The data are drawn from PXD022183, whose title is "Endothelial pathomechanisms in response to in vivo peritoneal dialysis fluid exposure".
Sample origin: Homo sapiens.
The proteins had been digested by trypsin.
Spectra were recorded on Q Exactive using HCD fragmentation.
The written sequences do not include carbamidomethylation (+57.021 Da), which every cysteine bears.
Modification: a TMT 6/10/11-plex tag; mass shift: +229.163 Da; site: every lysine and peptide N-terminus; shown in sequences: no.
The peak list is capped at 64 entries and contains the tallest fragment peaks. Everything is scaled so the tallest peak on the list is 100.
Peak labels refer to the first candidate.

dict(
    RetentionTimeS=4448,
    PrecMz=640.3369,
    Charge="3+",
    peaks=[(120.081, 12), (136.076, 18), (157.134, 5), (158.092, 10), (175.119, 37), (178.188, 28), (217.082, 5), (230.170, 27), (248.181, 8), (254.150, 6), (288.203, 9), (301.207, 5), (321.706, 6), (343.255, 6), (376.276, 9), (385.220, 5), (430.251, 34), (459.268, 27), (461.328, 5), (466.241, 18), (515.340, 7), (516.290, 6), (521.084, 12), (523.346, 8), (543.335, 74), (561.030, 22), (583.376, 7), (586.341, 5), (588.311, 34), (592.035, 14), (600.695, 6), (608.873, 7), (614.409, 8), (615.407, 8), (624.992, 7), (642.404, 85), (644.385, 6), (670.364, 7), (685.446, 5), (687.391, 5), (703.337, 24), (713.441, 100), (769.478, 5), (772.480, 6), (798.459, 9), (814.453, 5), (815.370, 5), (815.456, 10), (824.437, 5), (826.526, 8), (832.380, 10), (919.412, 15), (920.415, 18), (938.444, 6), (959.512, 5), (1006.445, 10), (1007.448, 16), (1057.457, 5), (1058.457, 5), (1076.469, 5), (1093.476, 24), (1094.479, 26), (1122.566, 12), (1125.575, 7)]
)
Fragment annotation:
y1+ +R: 175.119
y2+ +L: 288.203
y4+ +GN: 459.268
y5+ +E: 588.311
y6+ +D: 703.337
y7+ +E: 832.380
y8+ +S: 919.412
y9+ +S: 1006.445
y10+ +S: 1093.476
b1+ +A: 301.207
b2+ +E: 430.251
b3+ +L: 543.335
b4+ +V: 642.404
b5+ +A: 713.441
b6+ +I: 826.526
y1-NH3+: 158.092
y3-NH3+: 385.220
a3+: 515.340
a4+: 614.409
a5+: 685.446
SE internal: 217.082
intact tag: 230.170
y10+ M+1: 1094.479
Possible sequences:
1. AELVAISSSEDEGNLR [99%]
Modified residues: only the fixed ones
Formula: C77[13C]4H136N21[15N]O31
Calculated mass: 1917.9846 Da
Error: +2.2 ppm
Intensity explained: 62%
Cleavages seen: 14 of 15
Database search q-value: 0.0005
Protein's organism: Homo sapiens